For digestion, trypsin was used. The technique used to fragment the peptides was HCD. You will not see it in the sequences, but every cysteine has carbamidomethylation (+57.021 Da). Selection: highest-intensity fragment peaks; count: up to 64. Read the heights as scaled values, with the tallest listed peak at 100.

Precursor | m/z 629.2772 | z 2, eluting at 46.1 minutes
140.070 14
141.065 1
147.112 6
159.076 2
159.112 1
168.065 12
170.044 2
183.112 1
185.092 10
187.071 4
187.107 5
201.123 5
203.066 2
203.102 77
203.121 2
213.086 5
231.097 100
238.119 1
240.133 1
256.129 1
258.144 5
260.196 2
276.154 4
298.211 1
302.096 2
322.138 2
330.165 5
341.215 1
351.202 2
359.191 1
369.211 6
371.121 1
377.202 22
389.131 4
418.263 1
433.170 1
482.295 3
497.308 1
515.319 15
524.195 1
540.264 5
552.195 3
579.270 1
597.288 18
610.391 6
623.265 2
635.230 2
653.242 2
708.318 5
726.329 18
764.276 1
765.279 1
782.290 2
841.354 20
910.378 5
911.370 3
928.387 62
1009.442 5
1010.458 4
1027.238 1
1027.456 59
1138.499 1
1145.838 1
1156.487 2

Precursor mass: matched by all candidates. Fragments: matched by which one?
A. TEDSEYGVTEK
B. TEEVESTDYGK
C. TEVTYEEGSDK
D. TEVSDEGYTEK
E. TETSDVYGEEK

D, peptide TEVSDEGYTEK.

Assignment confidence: firm
Peak annotations:
y1 147.112
y2 276.154
y3 377.202
y4 540.264
y5 597.288
y6 726.329
y7 841.354
y8 928.387
y9 1027.456
y10 1156.487
b2 231.097
b3 330.165
y2-H2O 258.144
y3-H2O 359.191
y5-H2O 579.270
y6-H2O 708.318
y8-H2O 910.378
y9-H2O 1009.442
b2-H2O 213.086
a2 203.102
int(EG-CO) 159.076
int(VS-CO) 159.112
int(EG) 187.071
int(VS) 187.107
int(SD) 203.066
int(DEG) 302.096
int(GYT) 322.138
int(SDEG) 389.131